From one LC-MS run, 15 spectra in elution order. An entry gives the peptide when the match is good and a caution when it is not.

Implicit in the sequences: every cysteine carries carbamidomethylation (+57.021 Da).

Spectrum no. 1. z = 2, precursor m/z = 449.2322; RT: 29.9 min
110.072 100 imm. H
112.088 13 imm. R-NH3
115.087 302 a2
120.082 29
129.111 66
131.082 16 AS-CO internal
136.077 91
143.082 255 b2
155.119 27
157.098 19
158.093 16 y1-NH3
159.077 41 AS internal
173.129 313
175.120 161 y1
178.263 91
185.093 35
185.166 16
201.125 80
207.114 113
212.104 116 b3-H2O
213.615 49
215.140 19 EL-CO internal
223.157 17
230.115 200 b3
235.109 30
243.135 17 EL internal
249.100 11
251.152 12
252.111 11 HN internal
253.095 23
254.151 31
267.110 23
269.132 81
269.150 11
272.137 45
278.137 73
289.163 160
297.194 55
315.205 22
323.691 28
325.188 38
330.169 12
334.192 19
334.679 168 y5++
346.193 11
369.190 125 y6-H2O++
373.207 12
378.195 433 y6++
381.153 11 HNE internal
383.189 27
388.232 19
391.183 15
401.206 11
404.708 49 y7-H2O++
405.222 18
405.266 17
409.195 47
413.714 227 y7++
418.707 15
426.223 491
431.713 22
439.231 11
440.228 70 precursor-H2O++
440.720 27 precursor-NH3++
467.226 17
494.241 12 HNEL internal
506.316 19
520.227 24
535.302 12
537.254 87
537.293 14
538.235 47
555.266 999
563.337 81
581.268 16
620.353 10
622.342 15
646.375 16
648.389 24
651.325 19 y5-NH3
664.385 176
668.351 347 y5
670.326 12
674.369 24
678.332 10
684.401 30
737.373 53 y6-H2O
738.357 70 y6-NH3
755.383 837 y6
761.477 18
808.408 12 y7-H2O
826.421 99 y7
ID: AASHNELR
Conf.: less likely
Measured neutral mass: 896.450 Da

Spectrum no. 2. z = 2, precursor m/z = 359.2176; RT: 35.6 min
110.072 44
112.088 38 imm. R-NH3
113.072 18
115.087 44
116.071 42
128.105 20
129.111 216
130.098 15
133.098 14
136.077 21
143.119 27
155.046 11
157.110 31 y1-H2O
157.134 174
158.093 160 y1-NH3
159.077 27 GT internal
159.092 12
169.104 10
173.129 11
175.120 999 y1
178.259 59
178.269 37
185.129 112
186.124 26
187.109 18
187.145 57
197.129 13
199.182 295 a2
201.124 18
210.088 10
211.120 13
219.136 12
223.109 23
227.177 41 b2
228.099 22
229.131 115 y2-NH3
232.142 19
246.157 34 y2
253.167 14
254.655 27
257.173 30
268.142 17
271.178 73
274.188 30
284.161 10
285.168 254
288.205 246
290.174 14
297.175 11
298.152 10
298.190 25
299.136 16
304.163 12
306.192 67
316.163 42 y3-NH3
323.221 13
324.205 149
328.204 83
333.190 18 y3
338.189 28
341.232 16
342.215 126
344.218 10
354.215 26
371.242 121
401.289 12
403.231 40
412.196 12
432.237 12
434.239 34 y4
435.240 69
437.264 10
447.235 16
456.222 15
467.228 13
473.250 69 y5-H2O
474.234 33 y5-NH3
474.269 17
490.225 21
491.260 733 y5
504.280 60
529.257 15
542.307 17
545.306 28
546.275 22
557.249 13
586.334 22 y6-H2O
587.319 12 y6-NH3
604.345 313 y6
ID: ILGTSAR
Conf.: almost certain
PTMs: none
Monoisotopic mass: 716.4181 Da
Measured neutral mass: 716.421 Da
Order not fixed by the main ion series: none

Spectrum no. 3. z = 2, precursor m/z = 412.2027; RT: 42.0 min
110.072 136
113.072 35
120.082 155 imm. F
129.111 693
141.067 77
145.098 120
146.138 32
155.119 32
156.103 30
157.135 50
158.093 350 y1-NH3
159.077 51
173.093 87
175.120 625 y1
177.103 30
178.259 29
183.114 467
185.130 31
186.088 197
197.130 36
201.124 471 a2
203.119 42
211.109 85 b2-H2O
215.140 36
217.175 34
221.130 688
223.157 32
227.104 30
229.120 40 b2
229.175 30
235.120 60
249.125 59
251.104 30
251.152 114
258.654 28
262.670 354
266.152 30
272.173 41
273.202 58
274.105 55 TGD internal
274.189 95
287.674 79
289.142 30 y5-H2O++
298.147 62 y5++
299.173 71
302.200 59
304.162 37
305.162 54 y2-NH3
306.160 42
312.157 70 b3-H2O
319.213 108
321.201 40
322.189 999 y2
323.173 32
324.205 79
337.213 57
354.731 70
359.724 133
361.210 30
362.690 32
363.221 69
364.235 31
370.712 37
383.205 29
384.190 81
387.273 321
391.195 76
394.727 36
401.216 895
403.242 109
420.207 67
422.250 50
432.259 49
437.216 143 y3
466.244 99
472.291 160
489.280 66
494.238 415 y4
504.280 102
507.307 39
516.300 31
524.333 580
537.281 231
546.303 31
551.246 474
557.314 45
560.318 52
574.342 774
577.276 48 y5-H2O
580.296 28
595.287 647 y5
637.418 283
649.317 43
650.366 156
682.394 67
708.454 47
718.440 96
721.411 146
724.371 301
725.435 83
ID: EVTGDFR
Conf.: highly likely
PTMs: none
Monoisotopic mass: 822.3872 Da
Measured neutral mass: 822.391 Da
Order not fixed by the main ion series: E1-V2
Likely interfering peptide: NALHLVR/2 at m/z 411.75, with b2 186.088, y2 274.189, b3 299.173, y3 387.273, y4 524.333, y5 637.418, y6 708.454

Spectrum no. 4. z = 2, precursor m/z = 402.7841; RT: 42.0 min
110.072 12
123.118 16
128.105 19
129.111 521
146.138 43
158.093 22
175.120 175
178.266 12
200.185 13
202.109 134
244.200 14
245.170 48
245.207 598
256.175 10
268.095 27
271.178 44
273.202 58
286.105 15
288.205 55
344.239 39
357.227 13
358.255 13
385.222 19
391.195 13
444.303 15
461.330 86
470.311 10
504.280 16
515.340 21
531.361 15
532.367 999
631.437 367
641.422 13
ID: no confident match
Measured neutral mass: 803.554 Da

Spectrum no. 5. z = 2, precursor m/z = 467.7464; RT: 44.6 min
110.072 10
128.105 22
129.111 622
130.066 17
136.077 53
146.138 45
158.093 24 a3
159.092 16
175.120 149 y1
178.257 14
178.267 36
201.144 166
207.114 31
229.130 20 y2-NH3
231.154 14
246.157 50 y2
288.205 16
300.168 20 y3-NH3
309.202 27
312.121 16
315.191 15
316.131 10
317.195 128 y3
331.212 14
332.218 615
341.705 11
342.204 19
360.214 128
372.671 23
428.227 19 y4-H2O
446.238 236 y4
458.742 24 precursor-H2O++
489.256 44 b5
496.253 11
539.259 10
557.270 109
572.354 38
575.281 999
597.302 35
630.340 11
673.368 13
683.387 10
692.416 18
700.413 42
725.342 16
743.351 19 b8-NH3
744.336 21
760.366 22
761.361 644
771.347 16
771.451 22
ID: AGGFREAAR
Conf.: more likely than not
Measured neutral mass: 933.478 Da

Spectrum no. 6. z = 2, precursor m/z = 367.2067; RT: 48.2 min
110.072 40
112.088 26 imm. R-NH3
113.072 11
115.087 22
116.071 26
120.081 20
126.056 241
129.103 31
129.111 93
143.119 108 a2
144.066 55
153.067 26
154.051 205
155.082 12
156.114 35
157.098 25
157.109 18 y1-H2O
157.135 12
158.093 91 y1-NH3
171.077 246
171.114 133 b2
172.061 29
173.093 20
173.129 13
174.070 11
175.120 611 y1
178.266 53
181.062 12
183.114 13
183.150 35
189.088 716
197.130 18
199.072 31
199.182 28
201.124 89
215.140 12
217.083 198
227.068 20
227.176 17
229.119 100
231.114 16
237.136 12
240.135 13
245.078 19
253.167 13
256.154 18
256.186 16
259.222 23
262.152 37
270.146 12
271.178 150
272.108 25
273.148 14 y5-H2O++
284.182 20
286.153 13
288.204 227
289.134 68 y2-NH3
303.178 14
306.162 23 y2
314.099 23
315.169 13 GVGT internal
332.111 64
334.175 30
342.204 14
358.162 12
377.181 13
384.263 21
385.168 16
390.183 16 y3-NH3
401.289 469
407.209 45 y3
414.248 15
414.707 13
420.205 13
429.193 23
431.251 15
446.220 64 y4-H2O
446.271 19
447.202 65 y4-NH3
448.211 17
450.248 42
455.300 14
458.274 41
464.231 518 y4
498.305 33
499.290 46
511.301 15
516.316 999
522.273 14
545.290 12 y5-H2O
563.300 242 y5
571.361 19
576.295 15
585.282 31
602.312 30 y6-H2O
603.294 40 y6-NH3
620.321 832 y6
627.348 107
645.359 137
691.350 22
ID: LGVGTMR
Conf.: almost certain
PTMs: none
Monoisotopic mass: 732.3952 Da
Measured neutral mass: 732.399 Da
Order not fixed by the main ion series: none

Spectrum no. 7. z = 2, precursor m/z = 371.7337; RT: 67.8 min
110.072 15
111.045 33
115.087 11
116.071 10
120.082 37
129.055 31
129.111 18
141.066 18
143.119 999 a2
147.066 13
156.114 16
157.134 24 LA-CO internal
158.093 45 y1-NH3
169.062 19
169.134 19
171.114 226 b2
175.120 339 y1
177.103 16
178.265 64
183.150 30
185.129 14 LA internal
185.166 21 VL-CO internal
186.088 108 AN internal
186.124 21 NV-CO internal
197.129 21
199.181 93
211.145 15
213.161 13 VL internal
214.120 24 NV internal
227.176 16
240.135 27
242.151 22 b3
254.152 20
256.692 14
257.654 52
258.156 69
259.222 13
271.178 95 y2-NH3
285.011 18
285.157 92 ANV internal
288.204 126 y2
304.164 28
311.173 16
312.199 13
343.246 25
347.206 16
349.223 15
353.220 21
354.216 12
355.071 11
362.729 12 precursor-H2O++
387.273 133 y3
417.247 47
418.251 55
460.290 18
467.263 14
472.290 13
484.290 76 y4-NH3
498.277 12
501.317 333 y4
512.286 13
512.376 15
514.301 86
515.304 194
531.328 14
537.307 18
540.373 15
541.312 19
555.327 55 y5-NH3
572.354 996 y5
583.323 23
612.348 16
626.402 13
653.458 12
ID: GLANVLR
Conf.: more likely than not
Measured neutral mass: 741.453 Da

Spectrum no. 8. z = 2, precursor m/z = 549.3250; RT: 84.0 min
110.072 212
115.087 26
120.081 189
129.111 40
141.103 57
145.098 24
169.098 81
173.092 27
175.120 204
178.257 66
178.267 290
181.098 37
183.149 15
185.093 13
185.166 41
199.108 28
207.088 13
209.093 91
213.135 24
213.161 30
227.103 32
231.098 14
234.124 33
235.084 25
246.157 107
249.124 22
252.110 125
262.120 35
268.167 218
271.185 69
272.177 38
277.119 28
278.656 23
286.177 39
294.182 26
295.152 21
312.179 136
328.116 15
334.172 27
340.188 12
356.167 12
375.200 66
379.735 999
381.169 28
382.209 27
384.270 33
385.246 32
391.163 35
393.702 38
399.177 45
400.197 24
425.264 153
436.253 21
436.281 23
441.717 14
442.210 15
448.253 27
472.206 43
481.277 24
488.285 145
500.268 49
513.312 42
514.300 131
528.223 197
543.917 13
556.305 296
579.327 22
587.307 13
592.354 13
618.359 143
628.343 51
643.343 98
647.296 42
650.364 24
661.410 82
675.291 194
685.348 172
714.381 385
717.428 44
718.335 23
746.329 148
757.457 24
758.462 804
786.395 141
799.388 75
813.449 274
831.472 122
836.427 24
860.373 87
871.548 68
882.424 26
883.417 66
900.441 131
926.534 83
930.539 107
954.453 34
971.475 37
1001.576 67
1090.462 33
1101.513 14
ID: not identified
Measured neutral mass: 1096.635 Da
Several fragments fit a peptide of similar m/z: HNFEFANTEMLHR/3 at m/z 549.26, with y1 175.120, b2 252.110, y2 312.179, b3 399.177, y3 425.264, b4 528.223, y4 556.305, b5 675.291, y5 685.348, b6 746.329, y6 786.395, b7 860.373, y7 900.441, y8 971.475, b9 1090.462

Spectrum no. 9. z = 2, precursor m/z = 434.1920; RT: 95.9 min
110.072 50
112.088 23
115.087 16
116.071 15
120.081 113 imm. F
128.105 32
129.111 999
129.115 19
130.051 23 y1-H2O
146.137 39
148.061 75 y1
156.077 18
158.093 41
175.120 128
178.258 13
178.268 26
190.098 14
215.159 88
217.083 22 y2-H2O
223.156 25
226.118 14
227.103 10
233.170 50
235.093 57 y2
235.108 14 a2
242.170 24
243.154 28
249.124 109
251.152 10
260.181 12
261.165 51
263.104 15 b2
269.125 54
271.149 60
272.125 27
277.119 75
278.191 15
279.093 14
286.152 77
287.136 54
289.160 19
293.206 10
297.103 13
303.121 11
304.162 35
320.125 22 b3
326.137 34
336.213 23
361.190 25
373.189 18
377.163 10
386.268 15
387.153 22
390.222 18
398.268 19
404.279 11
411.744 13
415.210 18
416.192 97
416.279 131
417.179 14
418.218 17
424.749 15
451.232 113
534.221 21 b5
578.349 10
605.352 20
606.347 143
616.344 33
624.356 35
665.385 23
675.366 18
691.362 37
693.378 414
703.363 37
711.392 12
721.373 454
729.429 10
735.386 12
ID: FDGVDVSE
Conf.: more likely than not
Measured neutral mass: 866.369 Da

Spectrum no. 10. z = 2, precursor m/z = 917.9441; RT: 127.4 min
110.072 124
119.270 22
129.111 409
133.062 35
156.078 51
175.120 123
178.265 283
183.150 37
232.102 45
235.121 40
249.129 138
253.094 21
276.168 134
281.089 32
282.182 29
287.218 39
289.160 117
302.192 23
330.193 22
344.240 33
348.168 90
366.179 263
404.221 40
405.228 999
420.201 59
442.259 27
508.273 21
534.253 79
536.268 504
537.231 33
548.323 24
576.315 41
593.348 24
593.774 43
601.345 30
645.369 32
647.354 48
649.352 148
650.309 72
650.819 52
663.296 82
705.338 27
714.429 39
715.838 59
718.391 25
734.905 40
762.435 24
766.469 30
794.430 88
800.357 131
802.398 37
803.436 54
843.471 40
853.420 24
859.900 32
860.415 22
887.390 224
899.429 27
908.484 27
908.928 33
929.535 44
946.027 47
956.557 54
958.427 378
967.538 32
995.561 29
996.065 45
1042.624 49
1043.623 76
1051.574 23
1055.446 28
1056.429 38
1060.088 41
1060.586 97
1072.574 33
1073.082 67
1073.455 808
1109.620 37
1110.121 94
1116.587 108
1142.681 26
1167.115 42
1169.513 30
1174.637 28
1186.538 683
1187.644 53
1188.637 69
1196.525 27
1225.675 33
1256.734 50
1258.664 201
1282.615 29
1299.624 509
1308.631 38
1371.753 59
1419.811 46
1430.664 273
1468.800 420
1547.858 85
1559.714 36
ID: unassigned
Measured neutral mass: 1833.874 Da
Several fragments fit a peptide of similar m/z: LDHPIAACLELANQLR/2 at m/z 917.49, with y1 175.120, b3 366.179, b5 576.315, y5 601.345, b6 647.354, y6 714.429, b7 718.391, y7 843.471, y8 956.557, y9 1116.587, y11 1258.664, y13 1468.800

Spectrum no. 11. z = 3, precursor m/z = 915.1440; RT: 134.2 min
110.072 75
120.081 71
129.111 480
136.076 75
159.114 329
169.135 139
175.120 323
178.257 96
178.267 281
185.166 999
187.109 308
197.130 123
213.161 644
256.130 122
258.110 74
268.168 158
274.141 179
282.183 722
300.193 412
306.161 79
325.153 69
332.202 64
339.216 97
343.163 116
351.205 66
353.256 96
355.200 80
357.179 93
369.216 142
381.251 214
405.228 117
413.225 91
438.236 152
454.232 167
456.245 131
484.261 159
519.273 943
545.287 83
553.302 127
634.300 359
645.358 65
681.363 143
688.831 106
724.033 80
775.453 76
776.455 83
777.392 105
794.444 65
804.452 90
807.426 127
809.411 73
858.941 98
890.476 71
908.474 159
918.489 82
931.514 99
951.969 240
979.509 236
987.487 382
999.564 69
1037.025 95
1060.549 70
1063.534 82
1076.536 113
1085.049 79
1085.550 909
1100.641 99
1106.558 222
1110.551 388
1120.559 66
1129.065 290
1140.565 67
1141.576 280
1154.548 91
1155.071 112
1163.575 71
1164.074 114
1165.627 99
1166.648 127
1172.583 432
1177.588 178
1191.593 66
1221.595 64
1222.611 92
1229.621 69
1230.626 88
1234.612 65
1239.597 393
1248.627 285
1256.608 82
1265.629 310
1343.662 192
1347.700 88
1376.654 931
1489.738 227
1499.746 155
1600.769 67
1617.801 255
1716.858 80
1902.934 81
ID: unidentified
Measured neutral mass: 2742.410 Da

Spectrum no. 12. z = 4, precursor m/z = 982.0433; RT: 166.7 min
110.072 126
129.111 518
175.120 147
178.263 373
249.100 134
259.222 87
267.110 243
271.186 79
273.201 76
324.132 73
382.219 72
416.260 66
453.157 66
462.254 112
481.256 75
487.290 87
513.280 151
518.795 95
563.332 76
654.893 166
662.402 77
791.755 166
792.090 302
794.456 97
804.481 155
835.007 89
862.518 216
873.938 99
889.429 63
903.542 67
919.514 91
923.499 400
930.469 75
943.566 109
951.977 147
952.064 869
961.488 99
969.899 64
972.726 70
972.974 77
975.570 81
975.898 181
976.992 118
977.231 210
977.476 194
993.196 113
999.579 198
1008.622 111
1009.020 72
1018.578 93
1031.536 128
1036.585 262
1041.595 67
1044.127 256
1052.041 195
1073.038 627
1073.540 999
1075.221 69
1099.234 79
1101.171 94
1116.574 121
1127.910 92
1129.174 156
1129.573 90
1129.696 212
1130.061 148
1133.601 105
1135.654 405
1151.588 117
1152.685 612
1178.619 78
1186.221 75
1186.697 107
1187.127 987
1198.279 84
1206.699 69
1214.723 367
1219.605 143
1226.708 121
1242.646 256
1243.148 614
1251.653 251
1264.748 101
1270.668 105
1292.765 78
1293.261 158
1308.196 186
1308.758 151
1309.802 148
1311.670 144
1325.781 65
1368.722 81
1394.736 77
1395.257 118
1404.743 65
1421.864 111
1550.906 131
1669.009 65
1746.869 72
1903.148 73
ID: unassigned
Measured neutral mass: 3924.144 Da

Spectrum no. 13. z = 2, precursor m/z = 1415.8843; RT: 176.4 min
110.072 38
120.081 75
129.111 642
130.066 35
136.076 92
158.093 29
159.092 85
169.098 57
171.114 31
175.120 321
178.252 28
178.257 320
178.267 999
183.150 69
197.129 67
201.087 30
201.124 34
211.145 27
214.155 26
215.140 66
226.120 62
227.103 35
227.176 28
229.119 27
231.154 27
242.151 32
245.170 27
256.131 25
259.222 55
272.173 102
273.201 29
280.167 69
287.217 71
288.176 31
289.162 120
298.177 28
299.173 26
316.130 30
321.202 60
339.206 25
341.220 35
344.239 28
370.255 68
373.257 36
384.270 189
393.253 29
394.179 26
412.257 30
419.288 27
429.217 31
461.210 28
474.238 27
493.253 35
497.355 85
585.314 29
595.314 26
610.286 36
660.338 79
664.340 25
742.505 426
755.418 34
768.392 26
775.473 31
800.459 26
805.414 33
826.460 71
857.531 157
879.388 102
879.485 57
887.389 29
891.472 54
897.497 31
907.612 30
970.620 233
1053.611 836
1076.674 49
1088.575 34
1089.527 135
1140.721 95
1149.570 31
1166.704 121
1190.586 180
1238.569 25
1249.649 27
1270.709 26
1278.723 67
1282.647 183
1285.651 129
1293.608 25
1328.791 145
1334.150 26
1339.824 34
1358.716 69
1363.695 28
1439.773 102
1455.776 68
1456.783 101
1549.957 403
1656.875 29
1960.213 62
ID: unidentified
Measured neutral mass: 2829.754 Da

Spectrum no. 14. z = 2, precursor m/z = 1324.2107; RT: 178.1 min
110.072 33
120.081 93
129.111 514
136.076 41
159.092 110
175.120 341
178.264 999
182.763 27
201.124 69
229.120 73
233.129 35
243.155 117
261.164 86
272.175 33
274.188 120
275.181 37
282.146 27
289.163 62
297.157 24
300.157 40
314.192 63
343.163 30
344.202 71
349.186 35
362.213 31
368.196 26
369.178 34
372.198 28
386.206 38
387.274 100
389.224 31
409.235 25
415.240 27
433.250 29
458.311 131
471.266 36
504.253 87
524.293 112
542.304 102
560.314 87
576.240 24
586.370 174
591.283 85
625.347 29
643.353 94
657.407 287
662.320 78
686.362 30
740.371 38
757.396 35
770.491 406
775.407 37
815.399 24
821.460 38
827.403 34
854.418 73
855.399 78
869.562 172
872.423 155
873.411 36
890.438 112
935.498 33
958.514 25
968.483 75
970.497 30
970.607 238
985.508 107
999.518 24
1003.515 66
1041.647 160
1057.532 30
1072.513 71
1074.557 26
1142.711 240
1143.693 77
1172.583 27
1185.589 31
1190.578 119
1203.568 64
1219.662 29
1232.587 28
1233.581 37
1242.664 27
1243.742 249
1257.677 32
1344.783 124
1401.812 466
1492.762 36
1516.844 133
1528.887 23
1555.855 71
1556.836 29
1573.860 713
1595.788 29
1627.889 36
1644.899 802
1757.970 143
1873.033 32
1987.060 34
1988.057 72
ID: unidentified
Measured neutral mass: 2646.407 Da

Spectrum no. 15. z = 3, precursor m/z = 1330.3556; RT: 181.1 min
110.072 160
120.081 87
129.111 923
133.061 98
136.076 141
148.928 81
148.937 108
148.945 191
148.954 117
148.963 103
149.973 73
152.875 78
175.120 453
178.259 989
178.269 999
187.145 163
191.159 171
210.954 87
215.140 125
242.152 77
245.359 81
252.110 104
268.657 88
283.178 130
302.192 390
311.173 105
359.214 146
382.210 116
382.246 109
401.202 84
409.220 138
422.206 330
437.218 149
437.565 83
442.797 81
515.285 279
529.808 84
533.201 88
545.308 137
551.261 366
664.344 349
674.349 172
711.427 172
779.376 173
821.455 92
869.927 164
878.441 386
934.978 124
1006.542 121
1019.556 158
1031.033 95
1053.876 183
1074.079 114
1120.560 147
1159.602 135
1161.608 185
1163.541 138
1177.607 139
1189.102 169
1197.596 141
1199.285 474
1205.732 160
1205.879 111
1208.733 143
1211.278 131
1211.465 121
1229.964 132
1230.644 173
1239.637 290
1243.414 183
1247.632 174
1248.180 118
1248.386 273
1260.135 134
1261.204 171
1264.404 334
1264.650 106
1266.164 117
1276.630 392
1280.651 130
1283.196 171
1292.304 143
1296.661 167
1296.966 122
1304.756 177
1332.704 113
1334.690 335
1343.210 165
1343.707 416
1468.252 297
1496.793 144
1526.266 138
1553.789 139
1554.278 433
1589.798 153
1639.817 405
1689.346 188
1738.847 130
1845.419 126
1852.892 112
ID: unassigned
Measured neutral mass: 3988.045 Da

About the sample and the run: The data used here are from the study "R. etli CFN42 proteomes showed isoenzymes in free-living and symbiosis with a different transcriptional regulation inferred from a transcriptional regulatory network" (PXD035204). This one is from Rhizobium etli CFN 42. Sample details: strain: CFN42; material: bacteroids from root nodules; setting: symbiosis with Phaseolus vulgaris; time: 18 days post-inoculation. The digest was prepared with trypsin. Measured on LTQ (HCD).